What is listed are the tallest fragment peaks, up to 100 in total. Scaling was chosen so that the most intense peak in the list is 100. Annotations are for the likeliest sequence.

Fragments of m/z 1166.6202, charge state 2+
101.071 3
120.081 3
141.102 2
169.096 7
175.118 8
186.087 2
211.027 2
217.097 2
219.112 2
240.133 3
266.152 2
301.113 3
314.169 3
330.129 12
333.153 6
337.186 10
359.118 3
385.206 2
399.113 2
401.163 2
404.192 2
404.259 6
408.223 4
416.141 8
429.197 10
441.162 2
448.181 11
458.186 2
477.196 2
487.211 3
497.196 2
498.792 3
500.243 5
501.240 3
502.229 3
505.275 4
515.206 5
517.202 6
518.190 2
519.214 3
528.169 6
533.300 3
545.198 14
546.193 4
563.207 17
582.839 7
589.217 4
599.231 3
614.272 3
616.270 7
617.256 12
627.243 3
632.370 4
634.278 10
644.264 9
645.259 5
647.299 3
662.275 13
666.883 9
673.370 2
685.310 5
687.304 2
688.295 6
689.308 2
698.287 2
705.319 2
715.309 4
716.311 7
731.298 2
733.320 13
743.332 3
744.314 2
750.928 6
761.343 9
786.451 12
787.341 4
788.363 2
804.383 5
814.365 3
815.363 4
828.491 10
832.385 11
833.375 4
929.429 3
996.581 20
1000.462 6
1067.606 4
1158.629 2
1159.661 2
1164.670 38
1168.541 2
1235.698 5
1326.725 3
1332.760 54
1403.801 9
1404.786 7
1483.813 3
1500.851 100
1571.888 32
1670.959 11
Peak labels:
mz,ion
175.118,y1 +R
404.259,y3 +TK
533.300,y4 +E
632.370,y5 +V
828.491,y7 +PV
996.581,y9 +PA
1067.606,y10 +A
1164.670,y11 +P
582.839,y11++
1235.698,y12 +A
1332.760,y13 +P
666.883,y13++
1403.801,y14 +A
1500.851,y15 +P
750.928,y15++
1571.888,y16 +A
786.451,y16++
1670.959,y17 +V
333.153,b3 +FGQ
448.181,b4 +D
563.207,b5 +D
662.275,b6 +V
761.343,b7 +V
832.385,b8 +A
929.429,b9 +P
1000.462,b10 +A
1483.813,y15-NH3
545.198,b5-H2O
644.264,b6-H2O
743.332,b7-H2O
744.314,b7-NH3
814.365,b8-H2O
634.278,a6
804.383,a8
141.102,internal AP-CO
169.096,internal AP
186.087,internal GQ
240.133,internal APA
266.152,internal PAP
301.113,internal GQD
314.169,internal DVV
330.129,internal DDV
337.186,internal APAP
359.118,internal QDD
385.206,internal DVVA
416.141,internal GQDD
429.197,internal DDVV
458.186,internal QDDV
505.275,internal PAPAPA
101.071,Imm-Q
120.081,Imm-F
Leading candidate: FGQDDVVAPAPAPAPAPVVETKR (0.99)
Mods: none; Chemical formula: C105H166N28O32; Calculated monoisotopic mass: 2331.2223 Da; Precursor error: +1.5 ppm; Share of listed intensity explained: 75%; Bond coverage: 17 of 22

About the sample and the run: Peptides were produced with trypsin as the protease. Acquired on Q Exactive HF.